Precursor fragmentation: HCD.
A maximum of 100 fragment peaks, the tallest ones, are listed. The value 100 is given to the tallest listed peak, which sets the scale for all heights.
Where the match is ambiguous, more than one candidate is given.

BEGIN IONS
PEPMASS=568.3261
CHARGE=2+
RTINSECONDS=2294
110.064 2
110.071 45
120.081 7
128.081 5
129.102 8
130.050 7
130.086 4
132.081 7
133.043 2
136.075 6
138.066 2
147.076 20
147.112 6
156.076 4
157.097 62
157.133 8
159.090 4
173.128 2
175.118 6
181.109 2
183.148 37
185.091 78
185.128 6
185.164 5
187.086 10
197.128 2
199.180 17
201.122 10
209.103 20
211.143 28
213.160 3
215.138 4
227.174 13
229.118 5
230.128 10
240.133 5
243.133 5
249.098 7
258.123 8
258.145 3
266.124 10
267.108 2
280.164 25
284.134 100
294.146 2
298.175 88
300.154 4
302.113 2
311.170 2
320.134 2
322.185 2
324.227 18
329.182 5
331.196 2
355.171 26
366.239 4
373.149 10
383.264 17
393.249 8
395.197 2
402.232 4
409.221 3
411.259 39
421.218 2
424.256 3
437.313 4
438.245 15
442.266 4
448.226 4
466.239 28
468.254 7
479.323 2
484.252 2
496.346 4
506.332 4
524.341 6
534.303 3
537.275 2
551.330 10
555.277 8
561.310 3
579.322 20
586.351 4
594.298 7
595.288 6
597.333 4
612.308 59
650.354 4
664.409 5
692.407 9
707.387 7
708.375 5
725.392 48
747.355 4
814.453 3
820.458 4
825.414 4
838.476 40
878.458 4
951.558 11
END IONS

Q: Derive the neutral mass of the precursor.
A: 1134.638 Da, obtained as 2 × (m/z − 1.00728).

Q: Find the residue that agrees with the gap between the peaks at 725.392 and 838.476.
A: Delta = 113.084; match: leucine or isoleucine (L/I) (residue mass 113.084).

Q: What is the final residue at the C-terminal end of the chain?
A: Glutamine, i.e. Q.

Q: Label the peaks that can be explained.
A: 147.076 is y1 +Q; 284.134 is y2 +H; 355.171 is y3 +A; 468.254 is y4 +L; 612.308 is y6 +GS; 725.392 is y7 +L; 838.476 is y8 +L; 951.558 is y9 +I; 185.091 is b2 +SP; 298.175 is b3 +I; 411.259 is b4 +L; 524.341 is b5 +L; 130.050 is y1-17; 266.124 is y2-18; 267.108 is y2-17; 537.275 is y5-18; 594.298 is y6-18; 707.387 is y7-18; 820.458 is y8-18; 280.164 is b3-18; 393.249 is b4-18; 506.332 is b5-18; 157.097 is a2; 383.264 is a4; 496.346 is a5; 157.133 is int. LA-28; 173.128 is int. SL-28; 181.109 is int. AH-28; 183.148 is int. PI-28; 185.128 is int. LA; 199.180 is int. IL-28; 201.122 is int. SL; 209.103 is int. AH; 211.143 is int. PI; 227.174 is int. IL; 240.133 is int. LGS-18; 258.145 is int. LGS; 322.185 is int. LAH; 324.227 is int. PIL; 329.182 is int. GSLA; 409.221 is int. SLAH; 437.313 is int. PILL; 110.071 is imm H

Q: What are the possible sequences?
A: SPILLGSLAHQ, confident

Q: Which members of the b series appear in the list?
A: b2, b3, b4 and b5.